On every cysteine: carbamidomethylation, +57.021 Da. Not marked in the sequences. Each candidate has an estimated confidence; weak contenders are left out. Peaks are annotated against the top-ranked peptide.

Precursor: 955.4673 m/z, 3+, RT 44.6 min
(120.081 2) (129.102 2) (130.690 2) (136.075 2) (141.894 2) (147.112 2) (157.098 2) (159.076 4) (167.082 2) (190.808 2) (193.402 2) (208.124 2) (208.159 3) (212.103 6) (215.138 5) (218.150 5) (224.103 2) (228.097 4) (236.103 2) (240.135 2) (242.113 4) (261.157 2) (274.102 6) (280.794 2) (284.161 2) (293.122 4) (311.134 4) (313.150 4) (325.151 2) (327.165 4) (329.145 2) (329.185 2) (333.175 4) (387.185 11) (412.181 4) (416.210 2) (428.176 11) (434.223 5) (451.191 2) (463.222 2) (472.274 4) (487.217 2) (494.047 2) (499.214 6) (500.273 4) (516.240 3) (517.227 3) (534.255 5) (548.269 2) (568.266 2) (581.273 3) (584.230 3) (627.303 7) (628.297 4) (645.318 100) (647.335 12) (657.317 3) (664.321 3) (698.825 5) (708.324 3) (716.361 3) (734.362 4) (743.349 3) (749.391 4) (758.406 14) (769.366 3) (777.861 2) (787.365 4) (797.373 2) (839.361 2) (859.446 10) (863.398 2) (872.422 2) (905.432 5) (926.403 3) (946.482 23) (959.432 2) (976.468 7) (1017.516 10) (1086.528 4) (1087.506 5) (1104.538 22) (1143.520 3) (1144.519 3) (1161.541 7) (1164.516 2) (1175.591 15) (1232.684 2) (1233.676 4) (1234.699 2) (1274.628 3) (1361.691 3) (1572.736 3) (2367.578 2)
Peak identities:
147.112: y1 +K
218.150: y2 +A
333.175: y3 +D
434.223: y4 +T
548.269: y5 +N
645.318: y6 +P
758.406: y7 +I
859.446: y8 +T
946.482: y9 +S
1017.516: y10 +A
1175.591: y12 +AS
1361.691: y14 +SV
215.138: b2 +IT
387.185: b4 +GD
500.273: b5 +L
647.335: b6 +F
734.362: b7 +S
905.432: b9 +GN
976.468: b10 +A
1104.538: b11 +Q
1161.541: b12 +G
129.102: y1-H2O
416.210: y4-H2O
627.303: y6-H2O
628.297: y6-NH3
872.422: y19-NH3++
716.361: b7-H2O
959.432: b10-NH3
1086.528: b11-H2O
1087.506: b11-NH3
1144.519: b12-NH3
1572.736: b17-H2O
472.274: a5
159.076: internal TG
212.103: internal PN
224.103: internal GPS-H2O
242.113: internal GPS
261.157: internal LF
274.102: internal TGD
313.150: internal PNT
329.145: internal GPSS
428.176: internal PNTD
499.214: internal PNTDA
120.081: imm. F
Leading candidate: ITGDLFSGNAQGPSSASVASASTIPNTDAK
Probability: 0.99
Other candidates: nothing close
Modified residues: none | Intensity explained: 73% | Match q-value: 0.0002 | Observed mass: 2863.380 Da

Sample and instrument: Digestion protease: trypsin. Spectra were recorded on Q Exactive using HCD fragmentation.